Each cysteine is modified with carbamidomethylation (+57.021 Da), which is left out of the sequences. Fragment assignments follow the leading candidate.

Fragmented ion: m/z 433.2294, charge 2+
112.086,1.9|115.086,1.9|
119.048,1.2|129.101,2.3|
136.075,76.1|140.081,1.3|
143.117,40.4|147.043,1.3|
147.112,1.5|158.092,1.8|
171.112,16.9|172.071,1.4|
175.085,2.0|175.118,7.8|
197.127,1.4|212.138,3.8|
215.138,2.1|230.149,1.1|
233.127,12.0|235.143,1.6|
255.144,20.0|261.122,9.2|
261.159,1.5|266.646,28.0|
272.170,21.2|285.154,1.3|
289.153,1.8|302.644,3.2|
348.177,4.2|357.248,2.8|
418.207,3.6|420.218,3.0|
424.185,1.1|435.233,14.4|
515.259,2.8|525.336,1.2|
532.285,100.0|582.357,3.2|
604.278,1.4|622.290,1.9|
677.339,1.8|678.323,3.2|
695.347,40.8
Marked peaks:
| m/z | ion |
|---|---|
| 175.118 | y1 |
| 272.170 | y2 |
| 435.233 | y3 |
| 532.285 | y4 |
| 266.646 | y4 2+ |
| 695.347 | y5 |
| 348.177 | y5 2+ |
| 171.112 | b2 |
| 158.092 | y1-NH3 |
| 255.144 | y2-NH3 |
| 418.207 | y3-NH3 |
| 515.259 | y4-NH3 |
| 678.323 | y5-NH3 |
| 143.117 | a2 |
| 233.127 | int. YP-CO |
| 261.122 | int. YP |
| 424.185 | int. YPY |
| 112.086 | imm. R-NH3 |
| 136.075 | imm. Y |
Best candidate: AVYPYPR (0.99)
Modified residues: none
Measured neutral mass: 864.444 Da
Stretches of unproven order: A1-V2
Probable co-eluting peptide: NGLGPAPIK (2+, m/z 433.76): y1 147.112, b2 172.071, b3 285.154, y3 357.248, y5 525.336, y6 582.357

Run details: Origin (species): Flavobacterium johnsoniae UW101. Protease: trypsin. Note that the instrument was Orbitrap Fusion Lumos.